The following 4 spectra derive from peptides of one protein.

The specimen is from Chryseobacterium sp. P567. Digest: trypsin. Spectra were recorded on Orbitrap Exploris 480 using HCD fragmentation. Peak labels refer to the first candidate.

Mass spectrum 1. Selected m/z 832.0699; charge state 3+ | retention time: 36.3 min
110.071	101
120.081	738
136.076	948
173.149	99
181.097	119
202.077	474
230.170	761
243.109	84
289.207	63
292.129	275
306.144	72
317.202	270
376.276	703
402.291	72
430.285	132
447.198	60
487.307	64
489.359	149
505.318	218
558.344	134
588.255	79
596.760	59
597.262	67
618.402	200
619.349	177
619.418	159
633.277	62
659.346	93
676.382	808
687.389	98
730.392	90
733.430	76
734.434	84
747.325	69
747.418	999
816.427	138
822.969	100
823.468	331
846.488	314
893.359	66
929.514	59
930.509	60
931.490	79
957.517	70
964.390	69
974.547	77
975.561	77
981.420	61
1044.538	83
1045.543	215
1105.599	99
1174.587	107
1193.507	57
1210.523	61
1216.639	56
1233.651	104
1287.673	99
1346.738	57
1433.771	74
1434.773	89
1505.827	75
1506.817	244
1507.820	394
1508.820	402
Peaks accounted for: 747.418 y5, 136.076 imm Y, 676.382 y4, 230.170 tag ion, 120.081 imm F, 376.276 y1, 846.488 y6, 292.129 internal-YQ, 505.318 y2, 730.392 y5-17, 243.109 internal-NQ, 974.547 y7, 306.144 internal-YAA, 957.517 y7-17, 964.390 b8-17, 747.325 b6, 893.359 b7-17, 487.307 y2-18, 633.277 b5, 981.420 b8, 1210.523 b11, 447.198 b4, 1193.507 b11-17
Best hit: FGNQWNYAATGFYQVAGNEK[+229.1629] [99%]

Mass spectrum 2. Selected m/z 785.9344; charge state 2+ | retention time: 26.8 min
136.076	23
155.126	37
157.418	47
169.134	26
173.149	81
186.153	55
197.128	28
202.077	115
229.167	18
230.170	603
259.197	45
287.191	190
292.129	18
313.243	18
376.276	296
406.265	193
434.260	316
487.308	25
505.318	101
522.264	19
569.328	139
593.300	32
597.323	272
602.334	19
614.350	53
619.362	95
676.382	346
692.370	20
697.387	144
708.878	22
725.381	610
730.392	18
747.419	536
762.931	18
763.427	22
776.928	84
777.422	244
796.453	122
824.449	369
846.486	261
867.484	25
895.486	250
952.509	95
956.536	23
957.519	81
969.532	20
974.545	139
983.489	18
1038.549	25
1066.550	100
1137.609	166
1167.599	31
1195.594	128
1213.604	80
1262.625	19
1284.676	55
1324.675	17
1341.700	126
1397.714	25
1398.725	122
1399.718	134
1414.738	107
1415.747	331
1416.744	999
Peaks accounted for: 725.381 b4, 230.170 tag ion, 747.419 y5, 824.449 b5, 676.382 y4, 434.260 b2, 376.276 y1, 597.323 b3, 846.486 y6, 895.486 b6, 777.422 prec-17^2, 406.265 a2, 287.191 b1, 1137.609 y8, 697.387 a4, 974.545 y7, 569.328 a3, 1195.594 b9, 796.453 a5, 505.318 y2, 1066.550 b8, 619.362 y3, 952.509 b7, 776.928 prec-18^2, 957.519 y7-17, 1284.676 y9, 259.197 a1, 1167.599 a9, 487.308 y2-18, 1038.549 a8, 136.076 imm Y, 956.536 y7-18, 602.334 y3-17, 292.129 internal-YQ, 730.392 y5-17
Best hit: [+229.1629]-GFYQVAGNEK[+229.1629] [99%]

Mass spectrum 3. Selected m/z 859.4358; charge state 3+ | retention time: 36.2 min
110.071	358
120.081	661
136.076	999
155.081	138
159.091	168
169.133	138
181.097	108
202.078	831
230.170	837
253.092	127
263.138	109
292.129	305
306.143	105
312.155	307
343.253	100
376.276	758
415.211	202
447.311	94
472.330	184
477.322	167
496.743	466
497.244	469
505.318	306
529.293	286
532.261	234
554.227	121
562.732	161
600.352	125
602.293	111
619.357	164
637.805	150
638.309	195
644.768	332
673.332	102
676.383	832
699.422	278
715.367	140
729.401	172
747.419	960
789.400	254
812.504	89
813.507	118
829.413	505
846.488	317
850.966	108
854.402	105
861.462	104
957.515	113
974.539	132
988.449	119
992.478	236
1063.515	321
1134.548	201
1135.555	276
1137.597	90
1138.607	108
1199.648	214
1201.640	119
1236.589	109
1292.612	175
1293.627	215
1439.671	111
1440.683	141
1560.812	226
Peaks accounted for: 136.076 imm Y, 747.419 y5, 230.170 tag ion, 676.383 y4, 376.276 y1, 120.081 imm F, 829.413 b5, 1063.515 b7, 846.488 y6, 505.318 y2, 292.129 internal-YQ, 529.293 b3, 1135.555 b8 isotope, 992.478 b6, 1134.548 b8, 1292.612 b10, 729.401 y5-18, 159.091 imm W, 619.357 y3, 1440.683 b11 isotope, 715.367 b4, 974.539 y7, 957.515 y7-17, 1439.671 b11, 1138.607 y8 isotope, 306.143 internal-YAA, 1137.597 y8
Best hit: [+229.1629]-GNQWNYAATGFYQVAGNEK[+229.1629] [99%]

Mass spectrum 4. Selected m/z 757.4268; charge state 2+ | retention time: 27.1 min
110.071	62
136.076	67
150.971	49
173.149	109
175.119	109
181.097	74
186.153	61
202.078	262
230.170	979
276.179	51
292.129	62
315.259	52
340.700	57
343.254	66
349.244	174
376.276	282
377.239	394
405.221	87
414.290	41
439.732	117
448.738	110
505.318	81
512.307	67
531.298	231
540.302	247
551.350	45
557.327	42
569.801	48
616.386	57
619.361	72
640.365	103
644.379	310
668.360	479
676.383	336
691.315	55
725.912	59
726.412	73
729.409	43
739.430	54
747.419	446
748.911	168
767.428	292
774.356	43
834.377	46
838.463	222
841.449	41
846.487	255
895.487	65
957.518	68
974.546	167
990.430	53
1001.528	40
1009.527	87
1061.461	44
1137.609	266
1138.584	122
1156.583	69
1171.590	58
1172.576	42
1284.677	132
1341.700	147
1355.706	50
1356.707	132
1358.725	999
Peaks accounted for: 230.170 tag ion, 668.360 b3, 747.419 y5, 377.239 b1, 676.383 y4, 767.428 b4, 376.276 y1, 1137.609 y8, 846.487 y6, 540.302 b2, 838.463 b5, 349.244 a1, 748.911 prec-17^2, 974.546 y7, 640.365 a3, 1009.527 b7, 505.318 y2, 619.361 y3, 957.518 y7-17, 512.307 a2, 136.076 imm Y, 895.487 b6, 292.129 internal-YQ, 739.430 a4, 729.409 y5-18
Best hit: [+229.1629]-FYQVAGNEK[+229.1629] [99%]

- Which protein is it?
  Transporter (EU348_12580, A0A411DNV3, Chryseobacterium indologenes).

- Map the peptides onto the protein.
  FGNQWNYAATGFYQVAGNEK (218-237), GNQWNYAATGFYQVAGNEK (219-237), GFYQVAGNEK (228-237), FYQVAGNEK (229-237).

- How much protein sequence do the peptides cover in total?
  The peptides include 20 of the 315 residues of the protein (6%).